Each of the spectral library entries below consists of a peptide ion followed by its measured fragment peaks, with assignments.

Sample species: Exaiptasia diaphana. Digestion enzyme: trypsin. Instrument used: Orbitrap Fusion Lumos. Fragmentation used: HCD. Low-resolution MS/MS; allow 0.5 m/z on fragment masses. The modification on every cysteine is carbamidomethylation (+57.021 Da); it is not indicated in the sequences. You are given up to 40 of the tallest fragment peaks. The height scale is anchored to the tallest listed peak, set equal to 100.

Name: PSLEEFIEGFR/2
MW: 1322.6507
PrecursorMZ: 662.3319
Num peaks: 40
120.16 81 imm(F)
129.15 42
130.08 34
136.16 80
143.16 24
147.11 28
157.16 50 a2
159.11 26
167.15 36 b2-H2O
173.09 24
175.13 30 y1
183.21 27
185.14 70 b2
186.16 23
187.18 22
201.19 49
215.16 28
244.15 26
280.18 33 b3-H2O
298.18 29 b3
379.25 36 y3
424.58 32
427.33 32 b4
474.35 24
504.33 24
508.25 41 y4
621.45 45 y5
644.39 39
645.37 25
653.46 24 parent-H2O(2+)
768.46 72 y6
769.43 38 y6+i
897.46 81 y7
898.49 37 y7+i
1026.53 100 y8
1027.55 46 y8+i
1139.60 73 y9
1140.61 39 y9+i
1226.64 96 y10
1227.68 59 y10+i
ID confidence: near certain